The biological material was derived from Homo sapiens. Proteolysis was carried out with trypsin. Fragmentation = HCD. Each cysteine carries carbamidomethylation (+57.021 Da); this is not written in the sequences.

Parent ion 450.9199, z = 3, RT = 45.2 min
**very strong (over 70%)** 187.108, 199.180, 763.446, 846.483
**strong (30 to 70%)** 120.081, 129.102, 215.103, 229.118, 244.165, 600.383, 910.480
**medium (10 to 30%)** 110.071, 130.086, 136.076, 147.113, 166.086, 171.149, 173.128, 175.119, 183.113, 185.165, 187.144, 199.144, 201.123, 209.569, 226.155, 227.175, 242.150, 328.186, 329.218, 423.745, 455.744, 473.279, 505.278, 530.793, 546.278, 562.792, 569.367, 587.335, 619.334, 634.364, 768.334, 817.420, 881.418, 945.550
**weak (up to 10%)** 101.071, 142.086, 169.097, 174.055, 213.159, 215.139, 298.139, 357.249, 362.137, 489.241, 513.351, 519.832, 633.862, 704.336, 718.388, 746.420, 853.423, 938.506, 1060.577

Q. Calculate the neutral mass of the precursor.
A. Taking the proton mass 1.00728 off the m/z and then multiplying by 3 gives 1349.738 Da.

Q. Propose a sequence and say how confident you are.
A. ILDVM[+15.9949]YSRLPK [confident, 99%]

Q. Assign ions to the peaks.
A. 129.102 y1-H2O, 130.086 y1-NH3, 136.076 imm Y, 147.113 y1, 199.180 a2, 226.155 y2-H2O, 227.175 b2, 244.165 y2, 328.186 int. LDV, 357.249 y3, 362.137 int. DVM[+15.9949], 423.745 y7-CH4SO++, 455.744 y7++, 473.279 y8-CH4SO++, 489.241 b8-NH3++, 505.278 y8++, 513.351 y4, 530.793 y9-CH4SO++, 562.792 y9++, 587.335 y10-CH4SO++, 600.383 y5, 619.334 y10++, 746.420 y6-NH3, 763.446 y6, 846.483 y7-CH4SO, 910.480 y7, 945.550 y8-CH4SO, 1060.577 y9-CH4SO